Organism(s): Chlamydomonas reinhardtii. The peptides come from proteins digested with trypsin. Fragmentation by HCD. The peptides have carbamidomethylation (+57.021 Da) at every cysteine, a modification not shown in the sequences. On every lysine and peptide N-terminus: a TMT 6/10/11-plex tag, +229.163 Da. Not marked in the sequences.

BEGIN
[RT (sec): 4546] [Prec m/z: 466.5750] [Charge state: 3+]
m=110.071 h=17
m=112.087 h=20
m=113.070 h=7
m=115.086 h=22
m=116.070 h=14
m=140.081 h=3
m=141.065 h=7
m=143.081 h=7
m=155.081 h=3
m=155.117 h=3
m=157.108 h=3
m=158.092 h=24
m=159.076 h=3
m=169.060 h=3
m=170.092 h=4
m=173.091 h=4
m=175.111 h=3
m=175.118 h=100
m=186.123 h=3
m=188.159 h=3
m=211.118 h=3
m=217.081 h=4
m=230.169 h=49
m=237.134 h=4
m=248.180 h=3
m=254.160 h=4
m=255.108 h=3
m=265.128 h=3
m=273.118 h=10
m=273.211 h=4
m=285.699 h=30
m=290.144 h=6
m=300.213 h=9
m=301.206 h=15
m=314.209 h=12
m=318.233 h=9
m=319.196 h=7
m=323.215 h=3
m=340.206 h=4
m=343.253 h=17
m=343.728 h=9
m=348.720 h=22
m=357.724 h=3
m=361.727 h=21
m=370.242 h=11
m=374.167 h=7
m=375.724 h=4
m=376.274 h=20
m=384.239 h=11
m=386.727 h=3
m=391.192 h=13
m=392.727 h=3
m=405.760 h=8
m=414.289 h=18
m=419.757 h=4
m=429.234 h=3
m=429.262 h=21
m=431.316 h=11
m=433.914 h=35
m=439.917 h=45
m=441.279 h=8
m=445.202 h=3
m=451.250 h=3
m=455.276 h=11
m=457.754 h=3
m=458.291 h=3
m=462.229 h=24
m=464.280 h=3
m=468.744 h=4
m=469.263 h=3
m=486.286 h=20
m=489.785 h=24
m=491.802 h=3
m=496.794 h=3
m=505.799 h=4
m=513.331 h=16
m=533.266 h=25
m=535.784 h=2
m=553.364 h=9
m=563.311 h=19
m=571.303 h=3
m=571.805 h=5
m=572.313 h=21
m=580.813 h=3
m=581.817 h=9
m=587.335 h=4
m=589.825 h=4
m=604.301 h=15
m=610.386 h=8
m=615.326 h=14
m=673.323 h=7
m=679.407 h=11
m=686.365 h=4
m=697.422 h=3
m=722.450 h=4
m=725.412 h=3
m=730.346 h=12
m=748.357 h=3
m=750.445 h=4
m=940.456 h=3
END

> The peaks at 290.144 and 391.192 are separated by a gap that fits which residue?
Taking the difference yields 101.048, in agreement with threonine (T), residue mass 101.048.

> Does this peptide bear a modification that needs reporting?
Modified: yes (phosphorylation on S5).

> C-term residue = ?
That is arginine (R).

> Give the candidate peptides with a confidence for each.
{"LARGS[Phospho]AAATDR": "almost certain, 99%"}

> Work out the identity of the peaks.
175.118: y1, 230.169: intact tag, 433.914: p-H3PO4^3+, 285.699: b3^2+, 533.266: y5, 462.229: y4, 158.092: y1-NH3, 348.720: b5-H3PO4^2+, 115.086: int(AA-CO), 112.087: immonium R-NH3, 563.311: b10-H3PO4^2+, 414.289: b2, 343.253: b1, 604.301: y6, 391.192: y3, 314.209: b4^2+, 730.346: y8-H3PO4, 384.239: b6-H3PO4^2+, 455.276: b8-H3PO4^2+, 273.118: y2-NH3, 553.364: b3-NH3, 610.386: b4-NH3, 673.323: y7-H3PO4, 374.167: y3-NH3, 143.081: int(AA), 290.144: y2, 419.757: b7-H3PO4^2+, 217.081: int(TD), 505.799: b9-H3PO4^2+, 173.091: int(AT), 468.744: b7^2+, 157.108: y1-H2O, 445.202: y4-NH3, 155.081: int(AT-H2O)

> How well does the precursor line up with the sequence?
By calculation the m/z is 466.5748, which means an error of +0.3 ppm.